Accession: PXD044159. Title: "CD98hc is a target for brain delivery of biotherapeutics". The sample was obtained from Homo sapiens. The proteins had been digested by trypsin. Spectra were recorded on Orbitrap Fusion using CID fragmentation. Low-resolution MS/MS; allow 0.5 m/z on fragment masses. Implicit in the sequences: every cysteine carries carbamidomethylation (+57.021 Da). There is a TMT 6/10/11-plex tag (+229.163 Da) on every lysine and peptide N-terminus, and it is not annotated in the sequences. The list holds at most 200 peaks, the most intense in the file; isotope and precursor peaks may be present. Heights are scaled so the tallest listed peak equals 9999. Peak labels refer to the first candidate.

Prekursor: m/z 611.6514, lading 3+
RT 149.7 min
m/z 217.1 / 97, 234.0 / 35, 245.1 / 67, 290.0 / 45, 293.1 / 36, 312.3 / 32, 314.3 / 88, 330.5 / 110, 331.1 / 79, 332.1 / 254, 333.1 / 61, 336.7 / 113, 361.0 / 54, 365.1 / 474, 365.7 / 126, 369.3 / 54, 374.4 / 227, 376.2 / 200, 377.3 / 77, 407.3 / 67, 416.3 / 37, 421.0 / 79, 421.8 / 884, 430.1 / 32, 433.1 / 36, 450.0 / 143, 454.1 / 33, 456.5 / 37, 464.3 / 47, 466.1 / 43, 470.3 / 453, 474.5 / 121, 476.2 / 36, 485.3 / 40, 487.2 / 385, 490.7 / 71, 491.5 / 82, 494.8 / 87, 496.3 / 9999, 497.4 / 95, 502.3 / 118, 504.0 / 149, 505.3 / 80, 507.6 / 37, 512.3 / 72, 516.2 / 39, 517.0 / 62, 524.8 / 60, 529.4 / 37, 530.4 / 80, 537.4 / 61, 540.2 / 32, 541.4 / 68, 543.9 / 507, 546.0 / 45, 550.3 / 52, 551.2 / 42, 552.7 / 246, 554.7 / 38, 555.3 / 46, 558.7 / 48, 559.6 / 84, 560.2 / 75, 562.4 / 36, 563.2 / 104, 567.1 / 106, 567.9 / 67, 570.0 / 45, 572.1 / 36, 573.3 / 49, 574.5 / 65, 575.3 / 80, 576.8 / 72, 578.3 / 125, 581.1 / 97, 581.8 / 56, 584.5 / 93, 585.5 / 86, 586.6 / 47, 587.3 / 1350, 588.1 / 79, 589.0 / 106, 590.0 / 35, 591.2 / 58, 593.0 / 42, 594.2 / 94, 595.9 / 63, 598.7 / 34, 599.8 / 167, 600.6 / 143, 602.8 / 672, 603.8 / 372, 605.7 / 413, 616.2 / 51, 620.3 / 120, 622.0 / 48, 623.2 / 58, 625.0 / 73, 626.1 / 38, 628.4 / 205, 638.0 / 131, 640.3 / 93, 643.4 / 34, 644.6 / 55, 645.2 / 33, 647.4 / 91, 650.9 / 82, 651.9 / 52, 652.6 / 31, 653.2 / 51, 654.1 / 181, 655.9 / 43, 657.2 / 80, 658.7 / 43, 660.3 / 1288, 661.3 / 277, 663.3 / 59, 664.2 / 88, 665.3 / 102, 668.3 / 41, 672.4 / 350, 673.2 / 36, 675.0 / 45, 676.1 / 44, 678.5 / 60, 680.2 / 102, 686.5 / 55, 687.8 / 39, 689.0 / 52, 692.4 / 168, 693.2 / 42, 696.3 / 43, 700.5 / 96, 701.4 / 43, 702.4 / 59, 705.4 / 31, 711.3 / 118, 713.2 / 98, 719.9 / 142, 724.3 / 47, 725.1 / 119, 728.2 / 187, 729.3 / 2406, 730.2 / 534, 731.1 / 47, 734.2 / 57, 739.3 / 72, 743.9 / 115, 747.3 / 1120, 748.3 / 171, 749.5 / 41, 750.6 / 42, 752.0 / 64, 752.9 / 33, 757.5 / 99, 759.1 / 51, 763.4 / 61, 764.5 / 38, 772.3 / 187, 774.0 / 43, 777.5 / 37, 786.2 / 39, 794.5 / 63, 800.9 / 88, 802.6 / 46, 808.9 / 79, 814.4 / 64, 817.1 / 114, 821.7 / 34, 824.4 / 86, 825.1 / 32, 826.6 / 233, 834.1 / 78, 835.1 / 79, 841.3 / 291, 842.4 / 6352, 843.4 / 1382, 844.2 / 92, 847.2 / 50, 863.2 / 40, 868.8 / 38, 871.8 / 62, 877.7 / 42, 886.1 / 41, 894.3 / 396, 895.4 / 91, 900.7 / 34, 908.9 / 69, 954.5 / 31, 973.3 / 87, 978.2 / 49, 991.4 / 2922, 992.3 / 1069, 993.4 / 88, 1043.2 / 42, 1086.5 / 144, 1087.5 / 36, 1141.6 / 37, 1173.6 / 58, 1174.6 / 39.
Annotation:
mz,ion
660.3,y5
747.3,y6 +S
374.4,y6++
894.3,y7 +F
991.4,y8 +P
496.3,y8++
552.7,y9++ +L
672.4,b4
842.4,b6 +GL
421.8,b6++
470.3,b7++ +P
587.3,b9++ +FS
487.2,y8-H2O++
729.3,b5 or y6-H2O
605.7,prec-H2O+++
661.3,y5 M+1
673.2,b4 M+1
748.3,y6 M+1
843.4,b6 M+1
895.4,y7 M+1
992.3,y8 M+1
Top candidate: EAELGLPFSPLCDR (prob. 99%)
Monoisotopic mass: 1831.9341 Da
Mass error: -1.0 ppm
Intensity explained: 67%
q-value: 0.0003
Residues the ladder does not order: E1-L4, P10-R14